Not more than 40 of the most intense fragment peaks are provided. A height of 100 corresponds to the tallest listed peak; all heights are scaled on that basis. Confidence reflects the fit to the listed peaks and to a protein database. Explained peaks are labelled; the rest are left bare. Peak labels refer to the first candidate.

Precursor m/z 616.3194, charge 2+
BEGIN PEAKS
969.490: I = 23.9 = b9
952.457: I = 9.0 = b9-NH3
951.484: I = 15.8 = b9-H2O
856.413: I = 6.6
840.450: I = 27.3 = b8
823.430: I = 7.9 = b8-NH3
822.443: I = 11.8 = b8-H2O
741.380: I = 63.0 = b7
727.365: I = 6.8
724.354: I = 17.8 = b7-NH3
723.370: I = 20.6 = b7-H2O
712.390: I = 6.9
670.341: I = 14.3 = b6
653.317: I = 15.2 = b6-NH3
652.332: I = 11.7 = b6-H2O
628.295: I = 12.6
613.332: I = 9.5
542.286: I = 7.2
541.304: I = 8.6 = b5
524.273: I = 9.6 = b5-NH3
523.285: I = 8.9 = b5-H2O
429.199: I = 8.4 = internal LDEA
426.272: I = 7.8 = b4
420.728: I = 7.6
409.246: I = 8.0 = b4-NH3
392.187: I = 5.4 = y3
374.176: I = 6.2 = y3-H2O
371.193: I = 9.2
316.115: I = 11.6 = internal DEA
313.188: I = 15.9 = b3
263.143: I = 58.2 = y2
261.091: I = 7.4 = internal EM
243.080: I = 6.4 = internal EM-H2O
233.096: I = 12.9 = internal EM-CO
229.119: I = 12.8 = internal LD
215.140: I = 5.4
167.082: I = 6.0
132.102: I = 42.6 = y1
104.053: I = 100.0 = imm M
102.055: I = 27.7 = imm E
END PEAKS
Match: QALLDEAVEML
Estimated confidence: almost certain, 99%
Chemical formula: C53H90N12O19S
Monoisotopic mass: 1230.6166 Da
Precursor mass error: +6.2 ppm
Explained intensity: 88%
Bonds covered: 8 of 10
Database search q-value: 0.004
From protein: Trigger factor (tig, A0A1M6IYP4)
Observed mass: 1230.624 Da
Stretches of unproven order: Q1-L3

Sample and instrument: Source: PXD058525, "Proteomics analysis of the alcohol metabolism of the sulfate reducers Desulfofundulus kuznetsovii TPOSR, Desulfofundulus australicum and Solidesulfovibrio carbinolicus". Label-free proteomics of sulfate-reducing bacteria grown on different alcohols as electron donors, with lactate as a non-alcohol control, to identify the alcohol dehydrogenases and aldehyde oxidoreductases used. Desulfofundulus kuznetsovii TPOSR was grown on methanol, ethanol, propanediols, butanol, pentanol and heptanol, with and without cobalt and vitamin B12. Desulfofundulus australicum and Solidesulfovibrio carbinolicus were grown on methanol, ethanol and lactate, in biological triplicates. Proteins were digested with trypsin. Fragment spectra were generated by HCD and measured on Orbitrap Exploris 480.